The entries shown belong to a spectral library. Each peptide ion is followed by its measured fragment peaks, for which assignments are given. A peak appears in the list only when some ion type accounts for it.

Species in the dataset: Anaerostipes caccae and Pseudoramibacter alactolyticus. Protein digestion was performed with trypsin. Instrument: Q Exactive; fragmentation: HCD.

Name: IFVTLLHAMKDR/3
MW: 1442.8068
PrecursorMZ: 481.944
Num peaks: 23
110.072 16 imm H
120.081 100 imm F
173.129 10 internal VT-CO
175.119 26 y1
187.145 8 internal TL-CO
201.123 12 internal VT
215.139 8 internal TL
219.149 11 internal FV-CO
233.165 42 a2
247.143 9 internal FV
251.151 8 internal LH
261.158 26 b2
379.191 21 y6^2
435.732 12 y7^2
492.274 10 y8^2
542.801 28 y9^2
549.278 12 y4
592.335 33 y10^2
620.317 38 y5
665.866 20 y11^2
757.377 52 y6
870.462 23 y7
1084.579 9 y9
Confidence: very high

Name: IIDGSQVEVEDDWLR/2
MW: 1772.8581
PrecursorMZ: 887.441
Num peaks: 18
175.119 16 y1
199.181 77 a2
227.175 28 b2
286.141 15 internal IDG
342.202 10 b3
474.283 20 y3
589.310 26 y4
704.341 19 y5
932.447 55 y7
1043.480 14 y8-H2O
1061.491 100 y8
1160.565 79 y9
1270.602 11 y10-H2O
1271.598 15 y10-NH3
1288.618 21 y10
1375.649 34 y11
1432.684 33 y12
1547.698 86 y13
Confidence: very high

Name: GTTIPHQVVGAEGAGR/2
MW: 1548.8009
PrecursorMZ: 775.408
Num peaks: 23
110.071 5 imm H
159.076 5 b2
175.118 5 y1
207.124 4 internal PH-CO
235.119 30 internal PH
242.113 38 b3-H2O
260.124 13 b3
355.199 11 b4-H2O
360.199 9 y4
363.177 13 internal PHQ
462.246 8 internal PHQV
540.777 16 y11^2
560.275 5 y6
561.316 4 internal PHQVV
589.308 35 y12^2
617.299 20 y7
716.368 19 y8
766.405 4 prec-H2O^2
815.437 28 y9
926.476 10 y10-NH3
943.496 41 y10
1080.551 11 y11
1177.605 100 y12
Confidence: very high

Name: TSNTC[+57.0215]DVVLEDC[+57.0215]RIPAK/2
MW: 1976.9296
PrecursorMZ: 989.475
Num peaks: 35
147.113 9 y1
216.097 7 internal NT
303.129 8 b3
315.203 49 y3
377.113 7 internal TC[+57.0215]D
386.167 7 b4-H2O
404.177 18 b4
428.288 7 y4
491.159 10 internal NTC[+57.0215]D
584.389 8 y5
650.359 6 y11^2
661.228 8 b6-H2O
662.214 7 b6-NH3
679.235 22 b6
744.419 63 y6
760.294 15 b7-H2O
761.282 12 b7-NH3
778.307 15 b7
787.889 8 y13^2
838.415 11 y14^2
859.454 32 y7
877.368 9 b8
895.434 15 y15^2
938.952 6 y16^2
980.468 13 prec-H2O^2
980.966 18 prec-NH3^2
1101.574 100 y9
1200.644 88 y10
1299.712 37 y11
1414.739 41 y12
1550.655 16 b13
1574.767 28 y13
1635.743 18 a14
1663.749 23 b14
1675.819 13 y14
Confidence: very high

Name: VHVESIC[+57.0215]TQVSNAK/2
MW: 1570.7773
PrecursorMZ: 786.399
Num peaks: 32
110.072 16 imm H
129.103 5 y1-H2O
130.086 3 y1-NH3
147.113 6 y1
209.140 20 a2
218.150 6 y2
237.135 100 b2
315.168 3 y3-NH3
332.194 6 y3
336.203 40 b3
366.178 4 internal HVE
402.198 3 y4-NH3
419.225 16 y4
465.246 12 b4
518.293 10 y5
534.272 3 b5-H2O
552.278 6 b5
646.354 4 y6
647.350 7 b6-H2O
665.360 3 b6
736.864 21 y13^2
747.402 7 y7
825.397 3 b7
907.432 18 y8
1020.512 9 y9
1054.493 9 b9
1089.543 3 y10-H2O
1107.542 20 y10
1153.573 7 b10
1218.594 5 y11-H2O
1236.590 41 y11
1335.659 54 y12
Confidence: very high

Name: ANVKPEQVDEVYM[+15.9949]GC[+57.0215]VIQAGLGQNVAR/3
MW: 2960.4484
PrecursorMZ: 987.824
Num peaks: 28
245.077 6 internal DE
246.156 12 y2
285.156 11 b3
317.128 8 internal GC[+57.0215]V
355.162 9 internal PEQ
454.233 6 internal PEQV
459.267 12 y4
555.775 9 b10^2
587.329 10 y5
605.307 8 b11^2
644.348 58 y6
698.298 8 internal PEQVDE
757.432 16 y7
767.405 9 b7
814.455 100 y8
866.475 13 b8
885.491 83 y9
981.501 13 b9
996.531 18 y10-NH3
1013.550 89 y10
1110.545 26 b10
1126.636 64 y11
1209.615 37 b11
1225.707 15 y12
1372.667 10 b12
1385.742 8 y13
1442.756 24 y14
1752.861 7 y16
Confidence: very high